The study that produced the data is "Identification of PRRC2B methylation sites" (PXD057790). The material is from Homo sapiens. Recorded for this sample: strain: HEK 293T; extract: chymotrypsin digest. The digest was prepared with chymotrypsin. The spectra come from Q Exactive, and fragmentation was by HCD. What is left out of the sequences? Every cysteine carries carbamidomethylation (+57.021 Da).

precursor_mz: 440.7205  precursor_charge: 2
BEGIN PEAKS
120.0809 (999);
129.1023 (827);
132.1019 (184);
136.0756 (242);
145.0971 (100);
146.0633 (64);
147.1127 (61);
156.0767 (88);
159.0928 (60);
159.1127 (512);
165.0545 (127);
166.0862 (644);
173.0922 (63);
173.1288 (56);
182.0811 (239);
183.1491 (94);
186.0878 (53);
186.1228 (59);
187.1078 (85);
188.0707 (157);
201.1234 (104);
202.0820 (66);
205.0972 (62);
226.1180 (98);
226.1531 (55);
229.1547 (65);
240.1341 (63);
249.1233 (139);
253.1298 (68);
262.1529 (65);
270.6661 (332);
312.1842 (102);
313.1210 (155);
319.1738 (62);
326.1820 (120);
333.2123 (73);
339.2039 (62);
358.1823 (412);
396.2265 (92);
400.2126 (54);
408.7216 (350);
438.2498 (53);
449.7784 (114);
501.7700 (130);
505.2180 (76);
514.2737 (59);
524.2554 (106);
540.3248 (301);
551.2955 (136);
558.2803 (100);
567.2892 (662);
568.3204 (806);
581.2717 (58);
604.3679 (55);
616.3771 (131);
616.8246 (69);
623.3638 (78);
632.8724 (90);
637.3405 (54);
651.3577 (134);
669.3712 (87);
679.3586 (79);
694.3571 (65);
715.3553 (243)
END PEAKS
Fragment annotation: y1+ at 166.0862 | y2+ at 313.1210 | y5+ at 679.3586 | b2+ at 202.0820 | b3+ at 358.1823 | b5+ at 568.3204 | b6+ at 715.3553 | y2-CH4SO+ at 249.1233 | b5-NH3+ at 551.2955 | b6-CH4SO+ at 651.3577 | a5+ at 540.3248 | prec-CH4SO++ at 408.7216 | imm. F at 120.0809
Candidate: SNRPIM[+15.9949]F [99%]
Precursor error: -0.9 ppm; Share of listed intensity explained: 41%; Bond coverage: 4 of 6; Source protein: Ras GTPase-activating protein-binding protein 1 (G3BP1, Q13283); Species: Homo sapiens; Neutral mass: 879.426 Da